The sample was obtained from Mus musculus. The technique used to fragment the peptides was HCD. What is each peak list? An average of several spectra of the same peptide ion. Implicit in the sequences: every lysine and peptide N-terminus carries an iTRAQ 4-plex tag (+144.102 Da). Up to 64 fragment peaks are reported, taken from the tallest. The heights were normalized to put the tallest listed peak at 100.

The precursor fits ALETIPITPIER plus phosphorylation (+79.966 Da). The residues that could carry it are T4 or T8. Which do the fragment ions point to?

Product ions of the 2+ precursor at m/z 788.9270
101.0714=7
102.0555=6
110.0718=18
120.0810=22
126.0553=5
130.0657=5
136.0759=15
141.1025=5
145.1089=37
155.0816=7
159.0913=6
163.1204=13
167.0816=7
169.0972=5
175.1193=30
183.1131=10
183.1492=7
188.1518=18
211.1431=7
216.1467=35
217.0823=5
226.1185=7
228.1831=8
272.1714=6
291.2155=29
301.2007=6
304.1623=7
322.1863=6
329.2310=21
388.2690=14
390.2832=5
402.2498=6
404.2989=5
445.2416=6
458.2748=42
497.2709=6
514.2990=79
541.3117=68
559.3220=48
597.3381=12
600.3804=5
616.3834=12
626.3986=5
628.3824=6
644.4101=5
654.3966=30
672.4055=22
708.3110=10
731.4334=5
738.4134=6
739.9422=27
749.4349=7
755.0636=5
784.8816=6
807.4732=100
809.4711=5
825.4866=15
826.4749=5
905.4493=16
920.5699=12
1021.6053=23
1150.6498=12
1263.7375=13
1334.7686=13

Evidence: b4+ at 559.3220, b5+ at 672.4055 and y7+ at 905.4493. Fits T8. Does not fit T4. The modification sits at T8, so the peptide is ALETIPIT[+79.9663]PIER.

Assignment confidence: confident, 99%
Peak identities:
- 102.0555: immonium E
- 145.1089: tag ion
- 175.1193: y1+
- 183.1492: int IP-CO
- 188.1518: a1+
- 211.1431: int IP
- 216.1467: b1+
- 304.1623: y2+
- 329.2310: b2+
- 458.2748: b3+
- 497.2709: y4-NH3+
- 514.2990: y4+
- 541.3117: b4-H2O+
- 559.3220: b4+
- 597.3381: y5-H3PO4+
- 644.4101: a5+
- 654.3966: b5-H2O+
- 672.4055: b5+
- 739.9422: precursor-H3PO4++
- 807.4732: y7-H3PO4+
- 905.4493: y7+
- 1021.6053: y9-H3PO4+
- 1150.6498: y10-H3PO4+
- 1263.7375: y11-H3PO4+